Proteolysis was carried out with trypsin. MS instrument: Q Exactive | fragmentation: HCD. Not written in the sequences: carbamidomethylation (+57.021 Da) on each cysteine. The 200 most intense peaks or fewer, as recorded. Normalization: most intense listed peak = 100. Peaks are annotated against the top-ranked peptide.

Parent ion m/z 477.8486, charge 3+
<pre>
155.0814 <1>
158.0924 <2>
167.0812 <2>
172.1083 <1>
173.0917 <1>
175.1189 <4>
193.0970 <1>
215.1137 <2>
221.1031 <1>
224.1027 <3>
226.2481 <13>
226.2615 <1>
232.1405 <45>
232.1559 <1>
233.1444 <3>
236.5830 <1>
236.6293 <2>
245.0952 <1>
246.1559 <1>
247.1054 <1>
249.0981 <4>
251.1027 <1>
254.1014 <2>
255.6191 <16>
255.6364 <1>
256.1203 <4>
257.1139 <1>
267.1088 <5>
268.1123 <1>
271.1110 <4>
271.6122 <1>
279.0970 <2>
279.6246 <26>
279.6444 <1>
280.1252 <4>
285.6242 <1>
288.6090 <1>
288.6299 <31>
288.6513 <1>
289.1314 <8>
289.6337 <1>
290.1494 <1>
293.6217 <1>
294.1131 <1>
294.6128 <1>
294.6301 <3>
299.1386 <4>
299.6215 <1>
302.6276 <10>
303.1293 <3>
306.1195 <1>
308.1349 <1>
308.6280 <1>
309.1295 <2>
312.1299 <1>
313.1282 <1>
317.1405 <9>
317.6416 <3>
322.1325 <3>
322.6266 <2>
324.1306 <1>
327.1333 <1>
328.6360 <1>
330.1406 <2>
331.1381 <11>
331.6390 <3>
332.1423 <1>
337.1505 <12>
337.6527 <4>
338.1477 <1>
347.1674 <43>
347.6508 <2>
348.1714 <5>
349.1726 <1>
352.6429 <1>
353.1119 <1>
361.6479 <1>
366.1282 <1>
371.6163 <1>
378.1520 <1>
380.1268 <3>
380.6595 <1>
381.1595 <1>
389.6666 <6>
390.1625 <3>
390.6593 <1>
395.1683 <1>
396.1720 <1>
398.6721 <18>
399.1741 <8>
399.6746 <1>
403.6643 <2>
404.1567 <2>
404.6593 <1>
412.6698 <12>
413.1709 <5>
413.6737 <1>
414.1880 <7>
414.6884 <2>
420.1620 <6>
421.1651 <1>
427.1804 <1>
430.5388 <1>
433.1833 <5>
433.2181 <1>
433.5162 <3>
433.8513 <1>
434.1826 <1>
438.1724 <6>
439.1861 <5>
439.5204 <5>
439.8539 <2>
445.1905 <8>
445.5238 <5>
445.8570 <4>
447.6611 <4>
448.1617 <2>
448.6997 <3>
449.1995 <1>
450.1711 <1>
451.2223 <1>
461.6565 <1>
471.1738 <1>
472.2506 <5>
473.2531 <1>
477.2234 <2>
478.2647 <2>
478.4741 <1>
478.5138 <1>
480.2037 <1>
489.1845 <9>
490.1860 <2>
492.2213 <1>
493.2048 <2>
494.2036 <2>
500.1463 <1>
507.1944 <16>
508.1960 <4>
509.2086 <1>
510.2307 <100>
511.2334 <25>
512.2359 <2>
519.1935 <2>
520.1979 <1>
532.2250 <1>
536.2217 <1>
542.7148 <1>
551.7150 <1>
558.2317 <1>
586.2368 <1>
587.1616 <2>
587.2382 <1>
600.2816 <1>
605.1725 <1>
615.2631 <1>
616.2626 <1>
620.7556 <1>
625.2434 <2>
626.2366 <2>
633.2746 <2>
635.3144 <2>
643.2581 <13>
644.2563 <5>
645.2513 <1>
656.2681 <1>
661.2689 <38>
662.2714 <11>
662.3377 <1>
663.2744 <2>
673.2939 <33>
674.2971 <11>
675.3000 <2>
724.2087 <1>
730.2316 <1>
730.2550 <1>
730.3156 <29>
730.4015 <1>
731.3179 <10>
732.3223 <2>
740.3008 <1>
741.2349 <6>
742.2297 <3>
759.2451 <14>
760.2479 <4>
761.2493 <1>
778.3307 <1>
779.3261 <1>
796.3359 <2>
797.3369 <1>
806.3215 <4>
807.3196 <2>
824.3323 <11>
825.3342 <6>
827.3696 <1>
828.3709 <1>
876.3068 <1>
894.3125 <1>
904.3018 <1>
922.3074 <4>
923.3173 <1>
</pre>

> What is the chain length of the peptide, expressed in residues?
The peptide is 12 residues long.

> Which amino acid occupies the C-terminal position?
Arginine, symbol R.

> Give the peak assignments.
mz,ion
175.1189,y1+ +R
232.1405,y2+ +G
347.1674,y3+ +D
510.2307,y4+ +Y
255.6191,y4++
673.2939,y5+ +Y
337.1505,y5++
730.3156,y6+ +G
827.3696,y7+ +P
414.1880,y7++
267.1088,b2+ +EH
324.1306,b3+ +G
438.1724,b4+ +N
605.1725,b5+ +S(ph)
759.2451,b7+ +PG
380.1268,b7++
922.3074,b8+ +Y
461.6565,b8++
158.0924,y1-NH3+
215.1137,y2-NH3+
330.1406,y3-NH3+
492.2213,y4-H2O+
493.2048,y4-NH3+
247.1054,y4-NH3++
656.2681,y5-NH3+
328.6360,y5-NH3++
448.6997,y8-H3PO4++
249.0981,b2-H2O+
306.1195,b3-H2O+
420.1620,b4-H2O+
507.1944,b5-H3PO4+
587.1616,b5-H2O+
254.1014,b5-H3PO4++
302.6276,b6-H3PO4++
661.2689,b7-H3PO4+
741.2349,b7-H2O+
331.1381,b7-H3PO4++
371.6163,b7-NH3++
824.3323,b8-H3PO4+
904.3018,b8-H2O+
412.6698,b8-H3PO4++
551.7150,b10-H3PO4++
894.3125,a8+
445.1905,precursor-H3PO4+++
155.0814,int PG
251.1027,int YD-CO
279.0970,int YD
299.1386,int YY-CO
309.1295,int HGN
327.1333,int YY
233.1444,y2+ iso1
256.1203,y4++ iso1
268.1123,b2+ iso1
303.1293,b6-H3PO4++ iso1
331.6390,b7-H3PO4++ iso1
332.1423,b7-H3PO4++ iso2
337.6527,y5++ iso1
348.1714,y3+ iso1
349.1726,y3+ iso2
413.1709,b8-H3PO4++ iso1
413.6737,b8-H3PO4++ iso2
414.6884,y7++ iso1
421.1651,b4-H2O+ iso1
445.5238,precursor-H3PO4+++ iso1
445.8570,precursor-H3PO4+++ iso2
449.1995,y8-H3PO4++ iso1
508.1960,b5-H3PO4+ iso1
511.2334,y4+ iso1
512.2359,y4+ iso2
662.2714,b7-H3PO4+ iso1
663.2744,b7-H3PO4+ iso2
674.2971,y5+ iso1
675.3000,y5+ iso2
731.3179,y6+ iso1
732.3223,y6+ iso2
760.2479,b7+ iso1
761.2493,b7+ iso2
825.3342,b8-H3PO4+ iso1
828.3709,y7+ iso1
923.3173,b8+ iso1

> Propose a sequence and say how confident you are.
EHGNS(ph)PGYYDGR
Match confidence: 99%
Other possibilities: n/a

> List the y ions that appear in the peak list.
y1, y2, y3, y4, y5, y6 and y7.

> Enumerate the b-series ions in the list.
b2, b3, b4, b5, b7 and b8.

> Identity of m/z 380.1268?
m/z 380.1268 corresponds to b7++, i.e. the first 7 residues (EHGNSPG), charge 2+.

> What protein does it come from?
Ribulose bisphosphate carboxylase small subunit 1A, chloroplastic (RBCS-1A, P10795), residues 109 to 120.